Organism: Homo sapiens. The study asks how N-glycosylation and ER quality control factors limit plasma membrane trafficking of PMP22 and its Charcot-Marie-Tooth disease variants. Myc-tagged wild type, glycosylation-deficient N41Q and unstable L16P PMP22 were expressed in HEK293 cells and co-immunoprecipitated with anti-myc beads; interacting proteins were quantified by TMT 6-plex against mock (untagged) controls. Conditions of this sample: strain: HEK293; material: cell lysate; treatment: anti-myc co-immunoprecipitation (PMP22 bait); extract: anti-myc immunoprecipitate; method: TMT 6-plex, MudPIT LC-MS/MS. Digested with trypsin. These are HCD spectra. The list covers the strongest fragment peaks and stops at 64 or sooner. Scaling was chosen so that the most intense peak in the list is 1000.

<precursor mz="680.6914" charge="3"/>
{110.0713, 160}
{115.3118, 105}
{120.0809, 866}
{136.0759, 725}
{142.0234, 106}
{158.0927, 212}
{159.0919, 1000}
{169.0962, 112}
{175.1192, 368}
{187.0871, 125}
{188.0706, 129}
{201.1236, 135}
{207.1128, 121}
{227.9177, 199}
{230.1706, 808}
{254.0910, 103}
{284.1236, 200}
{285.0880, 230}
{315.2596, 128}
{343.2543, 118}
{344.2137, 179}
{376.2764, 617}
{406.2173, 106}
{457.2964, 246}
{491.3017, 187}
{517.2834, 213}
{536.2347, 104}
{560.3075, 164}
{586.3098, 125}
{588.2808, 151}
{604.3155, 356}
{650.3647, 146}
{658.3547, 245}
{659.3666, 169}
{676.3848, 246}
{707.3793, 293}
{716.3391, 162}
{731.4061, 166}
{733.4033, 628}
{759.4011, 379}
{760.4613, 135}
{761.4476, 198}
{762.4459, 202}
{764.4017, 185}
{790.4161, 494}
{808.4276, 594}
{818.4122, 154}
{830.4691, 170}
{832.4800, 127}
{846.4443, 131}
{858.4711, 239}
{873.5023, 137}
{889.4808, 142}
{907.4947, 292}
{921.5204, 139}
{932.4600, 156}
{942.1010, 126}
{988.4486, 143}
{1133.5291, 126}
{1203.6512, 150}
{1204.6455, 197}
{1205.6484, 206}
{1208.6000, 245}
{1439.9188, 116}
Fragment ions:
120.0809  immonium F
159.0919  immonium W
201.1236  int(TV)
230.1706  intact tag
344.2137  b1
376.2764  y1
457.2964  b2
491.3017  y2
560.3075  b3
658.3547  y10-18^2+
659.3666  y4-17
676.3848  y4
707.3793  b4
733.4033  y5
790.4161  b5-18
808.4276  b5
832.4800  y6
889.4808  b6-18
907.4947  b6
1208.6000  b8
Interpretation: [+229.1629]-NICFTVWDVGGQDK[+229.1629] - 99%
Molecular formula: C86[13C]8H144N20[15N]2O26S | Calculated mass: 2039.0552 Da | Mass error: -1.4 ppm | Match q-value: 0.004 | Organism: Homo sapiens